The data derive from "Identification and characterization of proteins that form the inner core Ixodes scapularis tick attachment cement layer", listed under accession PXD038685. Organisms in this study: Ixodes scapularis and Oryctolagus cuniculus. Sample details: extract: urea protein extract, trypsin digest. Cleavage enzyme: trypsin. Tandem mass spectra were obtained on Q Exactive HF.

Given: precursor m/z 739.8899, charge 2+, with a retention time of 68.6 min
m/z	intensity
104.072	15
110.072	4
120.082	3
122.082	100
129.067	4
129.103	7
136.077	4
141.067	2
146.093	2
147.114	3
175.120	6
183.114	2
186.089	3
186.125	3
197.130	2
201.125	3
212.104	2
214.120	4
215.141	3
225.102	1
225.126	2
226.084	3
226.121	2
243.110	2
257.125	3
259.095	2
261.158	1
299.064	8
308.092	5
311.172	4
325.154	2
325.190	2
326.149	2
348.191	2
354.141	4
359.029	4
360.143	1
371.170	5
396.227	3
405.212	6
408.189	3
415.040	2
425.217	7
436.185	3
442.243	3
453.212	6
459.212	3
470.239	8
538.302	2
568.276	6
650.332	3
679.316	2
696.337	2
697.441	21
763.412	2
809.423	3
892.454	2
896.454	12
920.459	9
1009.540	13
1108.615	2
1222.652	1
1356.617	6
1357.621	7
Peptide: AGQNVISLQYGSNK
Est. probability: 99%
Modifications: none | Precursor error: +8.6 ppm | Matched intensity: 28% | Species: Ixodes scapularis | Order not shown by the fragments: A1-G2
Peaks accounted for:
* 1009.54 = y9
* 896.45 = y8
* 470.24 = b5
* 129.10 = y1-H2O
* 568.28 = y5
* 453.21 = b5-NH3
* 405.21 = y4
* 371.17 = b4
* 354.14 = b4-NH3
* 129.07 = b2
* 136.08 = imm(Y)
* 436.19 = internal QYGS
* 257.13 = b3
* 442.24 = a5
* 809.42 = y7
* 147.11 = y1
* 696.34 = y6
* 679.32 = y6-NH3
* 1108.62 = y10
* 348.19 = y3
* 1222.65 = y11
* 261.16 = y2